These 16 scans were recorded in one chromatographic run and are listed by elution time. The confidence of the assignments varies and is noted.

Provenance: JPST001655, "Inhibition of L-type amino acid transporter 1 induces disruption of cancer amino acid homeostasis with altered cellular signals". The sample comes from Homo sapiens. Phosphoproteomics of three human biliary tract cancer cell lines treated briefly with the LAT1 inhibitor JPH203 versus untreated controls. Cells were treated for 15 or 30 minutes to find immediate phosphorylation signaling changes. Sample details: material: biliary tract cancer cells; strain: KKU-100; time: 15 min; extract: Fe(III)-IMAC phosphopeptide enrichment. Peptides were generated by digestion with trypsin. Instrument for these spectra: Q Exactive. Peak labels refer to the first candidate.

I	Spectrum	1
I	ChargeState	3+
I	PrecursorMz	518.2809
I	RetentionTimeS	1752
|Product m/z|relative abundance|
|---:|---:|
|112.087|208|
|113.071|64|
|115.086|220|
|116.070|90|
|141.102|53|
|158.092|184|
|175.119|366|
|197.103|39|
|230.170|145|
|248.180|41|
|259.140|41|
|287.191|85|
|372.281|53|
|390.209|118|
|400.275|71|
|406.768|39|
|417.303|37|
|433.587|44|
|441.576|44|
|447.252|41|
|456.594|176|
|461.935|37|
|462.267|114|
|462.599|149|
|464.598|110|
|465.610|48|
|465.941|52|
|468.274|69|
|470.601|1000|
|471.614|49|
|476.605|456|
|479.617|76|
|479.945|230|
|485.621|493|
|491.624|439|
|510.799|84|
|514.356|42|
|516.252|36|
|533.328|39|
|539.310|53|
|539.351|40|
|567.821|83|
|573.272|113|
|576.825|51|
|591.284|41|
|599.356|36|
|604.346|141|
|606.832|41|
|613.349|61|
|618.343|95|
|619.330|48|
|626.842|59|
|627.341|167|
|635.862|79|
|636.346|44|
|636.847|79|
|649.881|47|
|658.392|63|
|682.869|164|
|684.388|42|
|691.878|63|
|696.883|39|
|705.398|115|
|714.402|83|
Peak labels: none
Candidates: no confident match

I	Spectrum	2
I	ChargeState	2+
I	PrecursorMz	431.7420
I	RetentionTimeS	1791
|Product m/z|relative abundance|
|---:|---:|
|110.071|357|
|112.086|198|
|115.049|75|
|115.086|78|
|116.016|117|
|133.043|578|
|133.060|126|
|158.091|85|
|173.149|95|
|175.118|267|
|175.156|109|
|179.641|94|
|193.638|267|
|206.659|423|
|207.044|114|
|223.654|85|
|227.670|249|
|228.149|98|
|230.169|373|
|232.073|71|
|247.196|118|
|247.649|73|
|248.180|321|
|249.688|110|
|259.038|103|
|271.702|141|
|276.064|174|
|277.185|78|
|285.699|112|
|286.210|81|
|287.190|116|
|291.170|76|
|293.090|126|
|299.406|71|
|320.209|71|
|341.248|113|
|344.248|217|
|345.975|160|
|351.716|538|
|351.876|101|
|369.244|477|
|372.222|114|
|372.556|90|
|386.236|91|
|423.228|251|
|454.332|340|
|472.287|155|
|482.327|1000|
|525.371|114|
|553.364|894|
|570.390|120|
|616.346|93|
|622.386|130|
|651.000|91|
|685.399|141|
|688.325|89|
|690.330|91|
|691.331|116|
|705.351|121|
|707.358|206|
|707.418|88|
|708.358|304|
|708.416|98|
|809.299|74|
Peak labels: none
Candidates: no peptide assigned

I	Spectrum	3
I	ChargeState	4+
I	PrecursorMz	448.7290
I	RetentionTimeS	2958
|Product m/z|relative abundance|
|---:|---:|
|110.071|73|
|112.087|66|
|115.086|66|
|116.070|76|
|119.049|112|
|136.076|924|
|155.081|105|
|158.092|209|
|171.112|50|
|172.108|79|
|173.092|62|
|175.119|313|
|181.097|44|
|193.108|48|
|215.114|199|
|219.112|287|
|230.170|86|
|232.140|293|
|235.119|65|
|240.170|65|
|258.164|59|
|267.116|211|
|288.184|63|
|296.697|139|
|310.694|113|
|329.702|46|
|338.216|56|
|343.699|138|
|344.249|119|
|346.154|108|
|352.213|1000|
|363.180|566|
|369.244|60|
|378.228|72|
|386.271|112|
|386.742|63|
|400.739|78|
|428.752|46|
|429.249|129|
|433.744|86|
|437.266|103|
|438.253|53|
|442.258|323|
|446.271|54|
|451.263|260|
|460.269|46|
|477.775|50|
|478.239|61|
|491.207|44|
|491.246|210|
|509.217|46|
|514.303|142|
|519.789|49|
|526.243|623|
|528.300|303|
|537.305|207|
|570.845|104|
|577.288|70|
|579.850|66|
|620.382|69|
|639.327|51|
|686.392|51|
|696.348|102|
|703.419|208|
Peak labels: none
Candidates: no reliable match

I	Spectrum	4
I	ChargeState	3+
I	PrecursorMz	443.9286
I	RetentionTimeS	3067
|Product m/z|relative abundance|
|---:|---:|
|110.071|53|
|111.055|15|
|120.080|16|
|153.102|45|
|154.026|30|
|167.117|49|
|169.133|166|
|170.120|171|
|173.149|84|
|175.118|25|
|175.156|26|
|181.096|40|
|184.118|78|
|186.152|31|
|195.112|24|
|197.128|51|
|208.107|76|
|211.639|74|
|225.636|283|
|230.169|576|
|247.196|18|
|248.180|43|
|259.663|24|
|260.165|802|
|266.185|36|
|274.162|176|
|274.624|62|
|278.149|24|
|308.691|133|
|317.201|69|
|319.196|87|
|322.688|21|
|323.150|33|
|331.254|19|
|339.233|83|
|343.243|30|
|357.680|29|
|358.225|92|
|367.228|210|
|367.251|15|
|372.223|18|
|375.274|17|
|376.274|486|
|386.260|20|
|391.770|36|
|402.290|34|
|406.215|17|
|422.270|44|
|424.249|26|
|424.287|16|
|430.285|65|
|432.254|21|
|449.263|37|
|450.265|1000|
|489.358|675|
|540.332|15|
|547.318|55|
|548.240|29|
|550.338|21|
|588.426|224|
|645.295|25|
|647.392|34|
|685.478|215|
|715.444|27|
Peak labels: none
Candidates: no reliable match

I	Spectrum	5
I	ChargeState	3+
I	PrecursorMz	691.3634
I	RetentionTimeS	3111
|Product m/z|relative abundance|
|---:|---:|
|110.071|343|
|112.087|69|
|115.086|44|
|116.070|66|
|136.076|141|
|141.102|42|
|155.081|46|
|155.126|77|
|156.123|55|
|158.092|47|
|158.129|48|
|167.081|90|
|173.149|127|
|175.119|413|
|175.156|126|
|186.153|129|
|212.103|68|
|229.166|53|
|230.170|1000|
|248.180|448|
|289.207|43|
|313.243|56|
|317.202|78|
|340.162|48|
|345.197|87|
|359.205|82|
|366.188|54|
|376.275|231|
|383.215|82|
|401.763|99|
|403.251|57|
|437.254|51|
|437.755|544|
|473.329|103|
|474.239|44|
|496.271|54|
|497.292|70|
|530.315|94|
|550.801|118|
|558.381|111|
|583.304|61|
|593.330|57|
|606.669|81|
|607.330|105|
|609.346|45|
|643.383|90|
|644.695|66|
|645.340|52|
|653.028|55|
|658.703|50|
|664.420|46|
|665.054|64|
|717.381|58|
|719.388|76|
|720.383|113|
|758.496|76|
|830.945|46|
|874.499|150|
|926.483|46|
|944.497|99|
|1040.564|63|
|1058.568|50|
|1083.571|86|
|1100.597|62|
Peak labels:
  175.119 y1
  345.197 b1
  874.499 b4
  437.755 b4 2+
  607.330 b7 2+
  158.092 y1-NH3
  1100.597 y9-H3PO4
  550.801 y9-H3PO4 2+
  317.202 a1
  658.703 parent-H3PO4 3+
  340.162 internal PNQ
  530.315 internal GK(tmt)D
  112.087 imm. R-NH3
  230.170 whole tag
Candidates:
* (tmt)-DGK(tmt)DPNQFTIS(ph)RR, 25%
* (tmt)-DGK(tmt)DPNQFT(ph)ISRR, 20%

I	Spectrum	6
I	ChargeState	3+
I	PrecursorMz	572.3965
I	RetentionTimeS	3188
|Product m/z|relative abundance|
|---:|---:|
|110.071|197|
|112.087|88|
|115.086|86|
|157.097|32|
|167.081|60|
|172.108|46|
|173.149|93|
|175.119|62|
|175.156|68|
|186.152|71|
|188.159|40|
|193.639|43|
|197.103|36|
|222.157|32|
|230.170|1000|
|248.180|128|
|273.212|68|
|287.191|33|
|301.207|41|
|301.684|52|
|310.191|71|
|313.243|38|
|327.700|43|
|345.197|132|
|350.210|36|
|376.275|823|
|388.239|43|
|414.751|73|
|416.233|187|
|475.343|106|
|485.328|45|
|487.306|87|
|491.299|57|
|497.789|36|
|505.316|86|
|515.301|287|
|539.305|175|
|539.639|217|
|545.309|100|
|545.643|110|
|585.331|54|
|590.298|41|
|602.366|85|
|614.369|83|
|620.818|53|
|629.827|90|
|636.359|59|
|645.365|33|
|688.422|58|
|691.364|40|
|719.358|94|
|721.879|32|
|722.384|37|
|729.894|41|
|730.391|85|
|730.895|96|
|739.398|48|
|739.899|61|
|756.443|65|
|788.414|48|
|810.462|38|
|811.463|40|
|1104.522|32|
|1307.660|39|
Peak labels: none
Candidates: no confident match

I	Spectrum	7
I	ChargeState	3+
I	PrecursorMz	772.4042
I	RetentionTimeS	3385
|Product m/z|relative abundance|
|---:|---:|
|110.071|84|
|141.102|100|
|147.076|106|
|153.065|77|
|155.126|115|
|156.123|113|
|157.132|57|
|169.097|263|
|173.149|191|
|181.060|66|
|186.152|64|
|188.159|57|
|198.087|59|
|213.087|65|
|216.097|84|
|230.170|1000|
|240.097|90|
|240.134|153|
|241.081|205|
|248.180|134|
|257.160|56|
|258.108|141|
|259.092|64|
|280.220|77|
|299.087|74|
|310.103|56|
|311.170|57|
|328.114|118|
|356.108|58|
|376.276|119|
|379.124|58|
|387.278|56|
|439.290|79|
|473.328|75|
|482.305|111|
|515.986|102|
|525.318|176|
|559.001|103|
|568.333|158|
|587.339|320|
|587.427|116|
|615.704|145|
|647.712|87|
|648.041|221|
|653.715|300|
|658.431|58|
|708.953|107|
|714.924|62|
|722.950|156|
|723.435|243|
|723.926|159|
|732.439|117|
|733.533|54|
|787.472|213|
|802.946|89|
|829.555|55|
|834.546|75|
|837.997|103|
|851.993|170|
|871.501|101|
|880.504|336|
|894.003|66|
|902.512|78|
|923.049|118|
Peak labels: none
Candidates: unassigned

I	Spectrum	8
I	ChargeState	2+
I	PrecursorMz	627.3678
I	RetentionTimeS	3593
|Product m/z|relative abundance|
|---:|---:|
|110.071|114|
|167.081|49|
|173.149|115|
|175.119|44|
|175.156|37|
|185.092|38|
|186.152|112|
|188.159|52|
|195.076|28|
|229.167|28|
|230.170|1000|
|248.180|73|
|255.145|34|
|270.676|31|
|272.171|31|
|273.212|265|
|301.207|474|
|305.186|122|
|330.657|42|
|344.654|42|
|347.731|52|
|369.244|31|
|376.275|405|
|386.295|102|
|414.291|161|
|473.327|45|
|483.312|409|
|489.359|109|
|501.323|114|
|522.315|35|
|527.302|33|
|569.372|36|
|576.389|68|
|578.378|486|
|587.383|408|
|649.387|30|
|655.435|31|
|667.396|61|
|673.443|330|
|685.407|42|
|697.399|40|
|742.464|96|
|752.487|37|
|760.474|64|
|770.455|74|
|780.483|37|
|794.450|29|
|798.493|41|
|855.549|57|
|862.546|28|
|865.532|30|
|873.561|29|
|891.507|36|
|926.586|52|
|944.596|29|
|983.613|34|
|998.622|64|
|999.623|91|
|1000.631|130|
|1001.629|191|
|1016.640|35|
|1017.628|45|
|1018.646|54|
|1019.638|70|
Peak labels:
  376.275 y1
  489.359 y2
  576.389 y3
  673.443 y4
  301.207 b1
  414.291 b2
  655.435 y4-H2O
  742.464 y5-H3PO4
  855.549 y6-H3PO4
  483.312 b3-H3PO4
  667.396 b5-H3PO4
  780.483 b6-H3PO4
  273.212 a1
  386.295 a2
  578.378 parent-H3PO4 2+
  167.081 internal PS-H2O
  185.092 internal PS
  230.170 whole tag
Candidates:
* (tmt)-AIS(ph)PSIK(tmt), 45%
* (tmt)-ALS(ph)PSLK(tmt), 45%

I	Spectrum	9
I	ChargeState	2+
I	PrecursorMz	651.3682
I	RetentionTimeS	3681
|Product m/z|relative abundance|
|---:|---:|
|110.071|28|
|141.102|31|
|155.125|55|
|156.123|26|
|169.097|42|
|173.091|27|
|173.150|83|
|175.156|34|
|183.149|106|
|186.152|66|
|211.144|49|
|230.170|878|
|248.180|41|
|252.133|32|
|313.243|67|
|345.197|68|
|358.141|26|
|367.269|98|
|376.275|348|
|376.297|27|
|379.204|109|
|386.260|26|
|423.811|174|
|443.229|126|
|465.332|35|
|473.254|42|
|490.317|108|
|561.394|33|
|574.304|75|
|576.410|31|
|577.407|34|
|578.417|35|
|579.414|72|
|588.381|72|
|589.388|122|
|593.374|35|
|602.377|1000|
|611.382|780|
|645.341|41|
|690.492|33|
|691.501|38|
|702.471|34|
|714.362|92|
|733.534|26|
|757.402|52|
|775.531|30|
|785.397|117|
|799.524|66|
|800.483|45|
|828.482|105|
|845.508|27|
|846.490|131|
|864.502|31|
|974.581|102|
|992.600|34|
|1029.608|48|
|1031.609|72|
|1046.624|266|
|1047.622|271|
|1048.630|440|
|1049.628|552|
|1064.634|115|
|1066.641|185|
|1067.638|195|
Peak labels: none
Candidates: none found

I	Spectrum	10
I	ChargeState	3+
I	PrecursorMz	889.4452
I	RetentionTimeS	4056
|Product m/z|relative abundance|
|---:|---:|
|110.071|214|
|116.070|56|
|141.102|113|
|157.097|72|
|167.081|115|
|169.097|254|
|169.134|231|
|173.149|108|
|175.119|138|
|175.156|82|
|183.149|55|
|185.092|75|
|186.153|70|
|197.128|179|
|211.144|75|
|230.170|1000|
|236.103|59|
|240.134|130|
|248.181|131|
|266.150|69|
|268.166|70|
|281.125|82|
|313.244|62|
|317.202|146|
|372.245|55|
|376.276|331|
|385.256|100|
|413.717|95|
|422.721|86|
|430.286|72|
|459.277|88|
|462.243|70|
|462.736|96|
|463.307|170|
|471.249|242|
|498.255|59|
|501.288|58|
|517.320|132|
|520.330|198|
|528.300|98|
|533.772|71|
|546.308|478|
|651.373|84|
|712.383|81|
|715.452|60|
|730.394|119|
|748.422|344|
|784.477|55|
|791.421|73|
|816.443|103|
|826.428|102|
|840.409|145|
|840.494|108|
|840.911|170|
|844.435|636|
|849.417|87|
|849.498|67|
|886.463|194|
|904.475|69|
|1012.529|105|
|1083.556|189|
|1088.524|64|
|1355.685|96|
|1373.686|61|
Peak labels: none
Candidates: unassigned

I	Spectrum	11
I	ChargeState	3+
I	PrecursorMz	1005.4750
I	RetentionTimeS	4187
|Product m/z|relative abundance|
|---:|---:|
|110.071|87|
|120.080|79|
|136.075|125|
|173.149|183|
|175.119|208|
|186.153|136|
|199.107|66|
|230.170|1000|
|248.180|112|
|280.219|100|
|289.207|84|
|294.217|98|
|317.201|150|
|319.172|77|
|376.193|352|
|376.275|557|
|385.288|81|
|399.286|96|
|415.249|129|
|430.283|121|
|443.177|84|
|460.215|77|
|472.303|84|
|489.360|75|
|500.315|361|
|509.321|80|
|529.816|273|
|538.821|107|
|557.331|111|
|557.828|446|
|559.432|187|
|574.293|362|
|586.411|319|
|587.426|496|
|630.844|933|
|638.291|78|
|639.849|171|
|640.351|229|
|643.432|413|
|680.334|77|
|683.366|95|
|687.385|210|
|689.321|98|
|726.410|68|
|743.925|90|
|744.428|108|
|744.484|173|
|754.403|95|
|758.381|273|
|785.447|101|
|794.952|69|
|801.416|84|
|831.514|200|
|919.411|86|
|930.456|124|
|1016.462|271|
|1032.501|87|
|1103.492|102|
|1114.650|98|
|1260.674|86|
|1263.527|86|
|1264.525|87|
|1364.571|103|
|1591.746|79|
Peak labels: none
Candidates: none found

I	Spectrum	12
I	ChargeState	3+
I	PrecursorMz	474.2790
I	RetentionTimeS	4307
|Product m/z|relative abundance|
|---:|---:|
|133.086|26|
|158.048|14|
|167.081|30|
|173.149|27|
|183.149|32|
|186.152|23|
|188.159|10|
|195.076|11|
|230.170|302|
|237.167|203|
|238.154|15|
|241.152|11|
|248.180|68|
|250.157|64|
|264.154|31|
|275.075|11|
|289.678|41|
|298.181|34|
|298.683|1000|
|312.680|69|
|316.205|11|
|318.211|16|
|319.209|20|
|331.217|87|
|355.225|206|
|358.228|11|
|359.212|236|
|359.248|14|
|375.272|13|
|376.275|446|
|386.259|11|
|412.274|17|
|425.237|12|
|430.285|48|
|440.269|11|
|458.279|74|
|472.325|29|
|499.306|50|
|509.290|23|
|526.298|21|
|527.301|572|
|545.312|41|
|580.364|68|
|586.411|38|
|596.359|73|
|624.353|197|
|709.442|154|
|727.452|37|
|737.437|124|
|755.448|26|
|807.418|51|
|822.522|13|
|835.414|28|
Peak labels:
  376.275 y1
  237.167 y2 2+
  586.411 y3
  359.212 b1
  458.279 b2
  835.414 b5
  359.248 y1-NH3
  440.269 b2-H2O
  527.301 b3-H3PO4
  624.353 b4-H3PO4
  737.437 b5-H3PO4
  331.217 a1
  430.285 a2
  807.418 a5
  230.170 whole tag
Candidates:
* (tmt)-EVS(ph)PLLPK(tmt), 98%
Modified residues: a TMT 6/10/11-plex tag on the N-terminus, phosphorylation on S3 and a TMT 6/10/11-plex tag on K8 | Error: +0.5 ppm | Bonds covered: 5 of 7

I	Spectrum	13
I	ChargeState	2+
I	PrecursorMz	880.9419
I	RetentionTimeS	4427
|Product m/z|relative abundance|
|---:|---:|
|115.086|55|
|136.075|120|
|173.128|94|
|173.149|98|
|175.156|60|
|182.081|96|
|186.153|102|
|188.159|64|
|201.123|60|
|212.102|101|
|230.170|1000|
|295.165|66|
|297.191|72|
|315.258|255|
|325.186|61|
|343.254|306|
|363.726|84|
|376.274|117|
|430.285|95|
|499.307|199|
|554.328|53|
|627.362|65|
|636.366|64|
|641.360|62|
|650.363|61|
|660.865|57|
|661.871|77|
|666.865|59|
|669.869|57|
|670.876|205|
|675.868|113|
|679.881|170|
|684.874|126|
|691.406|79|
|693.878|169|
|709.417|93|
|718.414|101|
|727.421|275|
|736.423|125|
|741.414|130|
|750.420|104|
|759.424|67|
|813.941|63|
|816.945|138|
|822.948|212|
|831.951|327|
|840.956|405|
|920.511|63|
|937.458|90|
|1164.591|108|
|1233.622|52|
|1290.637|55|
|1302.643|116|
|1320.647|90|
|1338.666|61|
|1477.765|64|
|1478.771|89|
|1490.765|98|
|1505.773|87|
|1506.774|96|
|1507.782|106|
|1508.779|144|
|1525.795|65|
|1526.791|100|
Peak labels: none
Candidates: unidentified

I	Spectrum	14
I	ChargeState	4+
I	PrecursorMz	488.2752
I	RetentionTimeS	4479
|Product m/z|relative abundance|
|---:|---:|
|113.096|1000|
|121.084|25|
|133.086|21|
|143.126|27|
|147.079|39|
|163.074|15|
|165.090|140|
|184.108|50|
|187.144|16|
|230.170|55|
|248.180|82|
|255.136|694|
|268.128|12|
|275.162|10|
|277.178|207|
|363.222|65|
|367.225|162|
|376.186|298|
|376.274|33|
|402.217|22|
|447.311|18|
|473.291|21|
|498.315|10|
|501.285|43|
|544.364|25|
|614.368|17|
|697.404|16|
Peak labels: none
Candidates: none found

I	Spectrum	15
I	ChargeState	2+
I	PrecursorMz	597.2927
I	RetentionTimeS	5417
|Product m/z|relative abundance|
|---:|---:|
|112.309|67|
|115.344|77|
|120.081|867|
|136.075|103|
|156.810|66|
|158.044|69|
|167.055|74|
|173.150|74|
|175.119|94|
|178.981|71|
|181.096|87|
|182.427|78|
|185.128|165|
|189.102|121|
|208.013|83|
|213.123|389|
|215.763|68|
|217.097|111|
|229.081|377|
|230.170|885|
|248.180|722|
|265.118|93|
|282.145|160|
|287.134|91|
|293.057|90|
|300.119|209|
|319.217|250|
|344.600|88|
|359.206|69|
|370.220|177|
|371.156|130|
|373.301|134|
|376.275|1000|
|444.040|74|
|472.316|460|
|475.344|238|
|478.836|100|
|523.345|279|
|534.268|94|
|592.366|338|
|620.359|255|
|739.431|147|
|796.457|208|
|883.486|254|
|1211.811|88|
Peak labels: none
Candidates: no reliable match

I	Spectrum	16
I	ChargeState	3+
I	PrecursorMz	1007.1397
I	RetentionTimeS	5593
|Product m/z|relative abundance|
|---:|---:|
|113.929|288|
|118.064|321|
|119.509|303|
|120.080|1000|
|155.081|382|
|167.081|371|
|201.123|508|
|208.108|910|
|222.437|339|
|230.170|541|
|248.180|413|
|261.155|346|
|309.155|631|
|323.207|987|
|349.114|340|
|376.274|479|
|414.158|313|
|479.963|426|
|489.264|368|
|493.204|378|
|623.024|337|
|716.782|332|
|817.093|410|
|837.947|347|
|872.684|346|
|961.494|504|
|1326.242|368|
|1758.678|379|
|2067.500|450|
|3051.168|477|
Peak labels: none
Candidates: unassigned